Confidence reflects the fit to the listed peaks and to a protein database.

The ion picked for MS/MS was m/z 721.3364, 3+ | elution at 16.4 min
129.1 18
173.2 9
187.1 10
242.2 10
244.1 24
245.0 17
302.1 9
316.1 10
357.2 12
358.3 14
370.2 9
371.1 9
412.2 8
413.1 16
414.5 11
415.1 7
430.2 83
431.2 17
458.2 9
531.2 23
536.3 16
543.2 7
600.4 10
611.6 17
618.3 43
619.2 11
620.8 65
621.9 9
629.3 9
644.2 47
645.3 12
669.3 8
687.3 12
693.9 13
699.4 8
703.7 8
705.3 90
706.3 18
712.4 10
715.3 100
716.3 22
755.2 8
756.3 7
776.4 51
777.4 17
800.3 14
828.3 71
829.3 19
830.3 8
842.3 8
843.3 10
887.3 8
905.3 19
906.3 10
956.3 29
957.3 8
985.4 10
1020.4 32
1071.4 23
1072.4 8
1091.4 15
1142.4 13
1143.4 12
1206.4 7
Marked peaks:
mz,ion
430.2,y4
531.2,y5
618.3,y6
705.3,y7
776.4,y8
905.3,y9
1020.4,y10
1091.4,y11
1206.4,y12
371.1,b3
458.2,b4
644.2,b6
715.3,b7
358.3,b7^2+
828.3,b8
415.1,b8^2+
956.3,b9
1071.4,b10
536.3,b10^2+
1142.4,b11
629.3,b12^2+
693.9,b13^2+
316.1,y3-NH3
412.2,y4-H2O
413.1,y4-NH3
985.4,b20-H2O^2+
129.1,a1
244.1,a2
800.3,a8
687.3,y7-H2O or a7
887.3,y9-H2O or y18-H2O^2+
431.2,y4 isotope
619.2,y6 isotope
645.3,b6 isotope
706.3,y7 isotope
716.3,b7 isotope
777.4,y8 isotope
829.3,b8 isotope
906.3,y9 isotope
957.3,b9 isotope
1072.4,b10 isotope
1143.4,b11 isotope
Match: RDVSGEALQDADEASSTPTGR
Confidence in the match: 0.99
PTMs: none
Calculated mass: 2160.9883 Da
Error: -0.4 ppm
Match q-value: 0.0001
Protein match: Cytokine-like nuclear factor N-PAC (Ndf, Q8T079)
Species: Drosophila melanogaster
Stretches of unproven order: R1-V3, G5-E6, P18-R21

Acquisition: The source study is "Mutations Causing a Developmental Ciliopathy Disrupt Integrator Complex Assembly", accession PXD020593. Species in the dataset: Drosophila melanogaster and Homo sapiens. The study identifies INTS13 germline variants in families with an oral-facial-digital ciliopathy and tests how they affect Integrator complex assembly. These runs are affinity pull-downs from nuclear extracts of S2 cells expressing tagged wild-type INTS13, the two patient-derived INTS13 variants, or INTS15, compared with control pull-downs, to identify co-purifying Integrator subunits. The sample: strain: S2. Proteolysis was carried out with trypsin. Source instrument: Orbitrap Fusion. MS2 resolution: low (0.5 m/z tolerance).